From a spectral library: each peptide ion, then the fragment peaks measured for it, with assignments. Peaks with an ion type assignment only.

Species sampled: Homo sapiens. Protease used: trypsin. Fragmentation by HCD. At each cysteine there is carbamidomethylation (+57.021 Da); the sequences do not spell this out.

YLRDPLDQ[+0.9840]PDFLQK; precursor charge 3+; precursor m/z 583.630
120.081 10 immonium F
129.102 10 y1-H2O+
130.086 7 y1-NH3+
136.076 46 immonium Y
147.113 11 y1+
185.092 7 int DP-CO
213.087 21 int DP
242.150 7 int LQ
245.077 8 int DQ[+0.9840]
249.160 17 a2+
257.161 13 y2-H2O+
258.144 19 y2-NH3+
274.645 20 b4++
275.171 15 y2+
323.171 15 b5++
326.171 7 int DPL
360.156 31 int PDF
374.206 40 y6++
385.218 7 int LRD
388.255 18 y3+
433.255 11 b3+
437.229 13 b7++
473.238 11 int PDFL
531.260 6 b4-NH3+
535.323 28 y4+
548.283 49 b4+
645.336 42 b5+
650.351 29 y5+
730.428 19 a6+
747.403 100 y6+
758.420 30 b6+
858.438 17 y7-H2O+
873.445 77 b7+
876.447 11 y7+
991.477 27 y8+
1002.492 26 b8+
ID confidence: 0.90

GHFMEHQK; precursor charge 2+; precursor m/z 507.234
101.071 6 immonium Q
110.072 65 immonium H
129.103 10 y1-H2O+
130.087 5 y1-NH3+
147.113 8 y1+
167.093 36 a2+
195.088 100 b2+
257.161 8 y2-H2O+
258.145 10 y2-NH3+
266.125 4 int HQ
275.171 9 y2+
342.156 18 b3+
370.153 2 b6++
398.150 2 int MEH
412.230 12 y3+
434.181 7 b7++
478.724 9 y7++
498.229 6 p-H2O++
498.723 4 p-NH3++
526.208 4 int MEHQ
541.273 5 y4+
545.218 8 int HFME
602.239 7 b5+
672.313 24 y5+
711.303 6 a6+
739.297 10 b6+
801.372 4 y6-H2O+
802.357 4 y6-NH3+
819.383 75 y6+
867.358 4 b7+
ID confidence: 0.99

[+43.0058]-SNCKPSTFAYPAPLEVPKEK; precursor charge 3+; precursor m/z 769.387
120.080 22 immonium F
129.102 18 y1-H2O+
136.075 100 immonium Y
141.102 21 int PA-CO
147.113 11 y1+
169.097 17 int PA
183.149 19 int PL-CO
211.144 11 int PL
226.154 13 int KP
258.144 6 y2-H2O+
276.155 9 y2+
289.132 6 int CK
332.160 5 int AYP
340.186 23 int PLE
355.197 7 int PKE
404.249 6 y3+
405.118 6 b3+
439.253 17 int PLEV
470.277 56 y8++
474.204 6 b8-H2O++
483.291 5 y4-H2O+
501.302 84 y4+
504.244 7 int PSTFA
505.795 6 y9++
508.274 12 int PAPLE
600.369 16 y5+
607.343 14 int PAPLEV
667.304 7 int PSTFAY
711.401 4 y6-H2O+
729.412 21 y6+
800.332 12 b7-H2O+
818.343 14 b7+
842.496 13 y7+
939.548 62 y8+
965.403 8 b8+
1010.582 11 y9+
1018.436 4 b9-H2O+
1036.451 17 b9+
1107.637 45 y10+
1199.509 5 b10+
ID confidence: 0.99

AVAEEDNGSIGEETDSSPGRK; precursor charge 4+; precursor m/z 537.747
102.055 27 immonium E
129.102 20 y1-H2O+
143.118 86 a2+
147.112 17 y1+
159.076 8 int GE-CO
171.112 47 b2+
173.091 27 int AE-CO
173.128 7 int SI-CO
187.071 22 int GE
201.086 31 int AE
201.123 7 int SI
203.066 11 int DS
242.149 6 b3+
316.114 5 int GEE
316.180 6 y6++
457.288 36 y4+
479.731 7 y9-H2O++
488.734 6 y9++
489.235 6 y9++ 13C
544.318 7 y5+
553.256 8 y10++
572.759 6 y11-H2O++
581.768 100 y11++
631.346 30 y6+
638.314 38 y12++
681.828 6 y13++
701.327 4 y14-H2O++
710.332 13 y14++
746.374 17 y7+
847.419 21 y8+
855.351 5 b9-H2O+
880.892 13 y17-NH3++
976.460 7 y9+
1162.519 7 y11+
ID confidence: 0.99

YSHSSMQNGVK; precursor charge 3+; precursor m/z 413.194
110.072 21 immonium H
129.103 25 y1-H2O+
130.087 24 y1-NH3+
136.077 100 immonium Y
147.114 41 y1+
172.073 13 int NG
207.088 9 int SH-H2O
225.099 57 int SH
246.182 8 y2+
271.141 13 int NGV
272.613 4 b5-H2O++
281.615 7 b5++
294.121 10 int SHS-H2O
300.134 17 int QNG
303.204 27 y3+
312.131 10 int SHS
370.152 4 b3-H2O+
388.163 11 b3+
400.223 16 y4-NH3+
417.247 45 y4+
457.180 4 b4-H2O+
475.195 10 b4+
485.729 7 y9-NH3++
494.243 10 y9++
528.281 60 y5-NH3+
528.750 9 y10-H2O++
537.757 24 y10++
544.220 28 b5-H2O+
545.308 27 y5+
562.229 20 b5+
675.262 12 b6-H2O+
676.349 8 y6+
693.270 9 b6+
746.361 4 y7-NH3+
763.376 4 y7+
833.388 15 y8-NH3+
850.414 20 y8+
ID confidence: 0.99